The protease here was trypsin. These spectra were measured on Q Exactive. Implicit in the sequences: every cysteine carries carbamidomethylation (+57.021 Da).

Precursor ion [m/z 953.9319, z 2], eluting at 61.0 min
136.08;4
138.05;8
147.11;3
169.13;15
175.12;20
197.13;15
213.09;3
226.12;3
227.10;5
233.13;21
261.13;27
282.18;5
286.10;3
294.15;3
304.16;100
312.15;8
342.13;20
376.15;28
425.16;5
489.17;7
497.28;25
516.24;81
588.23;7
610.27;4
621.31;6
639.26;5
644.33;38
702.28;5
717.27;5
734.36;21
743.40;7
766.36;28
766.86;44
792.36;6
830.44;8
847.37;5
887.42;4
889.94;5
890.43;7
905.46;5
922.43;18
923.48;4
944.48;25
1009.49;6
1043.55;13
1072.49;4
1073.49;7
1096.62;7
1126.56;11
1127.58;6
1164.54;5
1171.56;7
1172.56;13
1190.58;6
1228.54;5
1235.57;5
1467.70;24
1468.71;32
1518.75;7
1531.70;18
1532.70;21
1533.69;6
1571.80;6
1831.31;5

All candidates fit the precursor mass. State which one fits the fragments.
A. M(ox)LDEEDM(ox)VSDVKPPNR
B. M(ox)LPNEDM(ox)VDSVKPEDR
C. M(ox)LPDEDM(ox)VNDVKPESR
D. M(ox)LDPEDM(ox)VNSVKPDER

D: M(ox)LDPEDM(ox)VNSVKPDER.

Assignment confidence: 99%
Fragment matches:
y1 175.12
b2-CH4SO 197.13
DP internal 213.09
PE internal 227.10
a2 233.13
b2 261.13
y2 304.16
b3-CH4SO 312.15
DPE internal 342.13
b3 376.15
PEDM(ox) internal 489.17
y4 516.24
PEDM(ox)V internal 588.23
y5 644.33
PEDM(ox)VN internal 702.28
b6 717.27
y13-CH4SO^2 734.36
y6 743.40
y13^2 766.36
y13^2+i 766.86
y7 830.44
y8 944.48
y9 1043.55
y10 1190.58
y13-CH4SO 1467.70
y13-CH4SO+i 1468.71
y13 1531.70
y13+i 1532.70